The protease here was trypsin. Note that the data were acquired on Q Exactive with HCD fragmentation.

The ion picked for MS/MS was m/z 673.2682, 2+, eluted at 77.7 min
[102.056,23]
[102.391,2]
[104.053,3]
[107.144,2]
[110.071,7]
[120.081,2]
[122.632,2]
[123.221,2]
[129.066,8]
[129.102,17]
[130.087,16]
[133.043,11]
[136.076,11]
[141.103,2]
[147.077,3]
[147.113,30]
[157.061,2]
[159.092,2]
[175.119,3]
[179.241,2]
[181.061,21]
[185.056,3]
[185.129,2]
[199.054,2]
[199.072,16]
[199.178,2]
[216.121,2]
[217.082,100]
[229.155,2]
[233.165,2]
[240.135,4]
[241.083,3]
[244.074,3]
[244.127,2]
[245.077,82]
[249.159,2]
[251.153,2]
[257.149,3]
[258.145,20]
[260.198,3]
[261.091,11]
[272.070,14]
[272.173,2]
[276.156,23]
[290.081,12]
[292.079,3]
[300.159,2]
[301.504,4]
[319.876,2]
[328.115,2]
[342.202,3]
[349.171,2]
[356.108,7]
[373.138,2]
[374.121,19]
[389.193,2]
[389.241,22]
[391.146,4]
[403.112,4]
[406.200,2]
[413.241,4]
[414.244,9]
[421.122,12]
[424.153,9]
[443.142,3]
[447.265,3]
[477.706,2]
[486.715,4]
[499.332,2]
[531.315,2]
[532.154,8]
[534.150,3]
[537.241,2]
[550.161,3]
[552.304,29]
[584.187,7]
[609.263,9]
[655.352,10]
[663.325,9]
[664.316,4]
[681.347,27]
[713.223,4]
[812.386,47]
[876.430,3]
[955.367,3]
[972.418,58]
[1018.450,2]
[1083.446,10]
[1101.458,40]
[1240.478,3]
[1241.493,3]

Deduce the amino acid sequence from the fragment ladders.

Converting the precursor at m/z 673.2682 (2+) to neutral mass gives 1344.522 Da.

Starting from water plus a proton (19.018), the y series reads from the C-terminus:
y1 147.113: +128.095 = K
y2 276.156: +129.043 = E
y3 389.241: +113.085 = L/I
y4 552.304: +163.063 = Y
y5 681.347: +129.043 = E
y6 812.386: +131.039 = M
y7 972.418: +160.032 = C(+57.02)
y8 1101.458: +129.040 = E
Remainder from the last y ion to MH+: 244.07 = a gap that may be D + E, or M(+15.99) + P (this step gives no order)

Starting from a proton (1.007), the b series reads from the N-terminus:
b2 245.077: +244.070 = a gap that may be D + E, or M(+15.99) + P (this step gives no order)
b3 374.121: +129.044 = E
b4 534.150: +160.029 = C(+57.02)

Together the steps give [244.070 Da]EC[Carbamidomethyl]MEYLEK, with each open stretch written as its mass. I and L are not distinguished.

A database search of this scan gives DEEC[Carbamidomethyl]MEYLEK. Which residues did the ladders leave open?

DE accounts for the 244.070 gap (calc. 244.070).
Peptide mass: 1344.521 Da (calculated).

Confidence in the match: almost certain
Annotated peaks: y1 at 147.11, y2 at 276.16, y3 at 389.24, y4 at 552.30, y5 at 681.35, y6 at 812.39, y7 at 972.42, y7++ at 486.72, y8 at 1101.46, b2 at 245.08, b3 at 374.12, b4 at 534.15, y1-H2O at 129.10, y1-NH3 at 130.09, y2-H2O at 258.15, y5-NH3 at 664.32, y7-H2O++ at 477.71, y8-H2O at 1083.45, b3-H2O at 356.11, a2 at 217.08, internal-ME at 261.09, internal-EC[Carbamidomethyl]-H2O at 272.07, internal-EC[Carbamidomethyl] at 290.08, internal-C[Carbamidomethyl]M at 292.08, internal-EC[Carbamidomethyl]M-H2O at 403.11, internal-EYL at 406.20, internal-EC[Carbamidomethyl]M at 421.12, internal-MEY at 424.15, internal-MEYL at 537.24, internal-EEC[Carbamidomethyl]M at 550.16, internal-C[Carbamidomethyl]MEY at 584.19, imm E at 102.06, imm M at 104.05, imm C(cam) at 133.04, imm Y at 136.08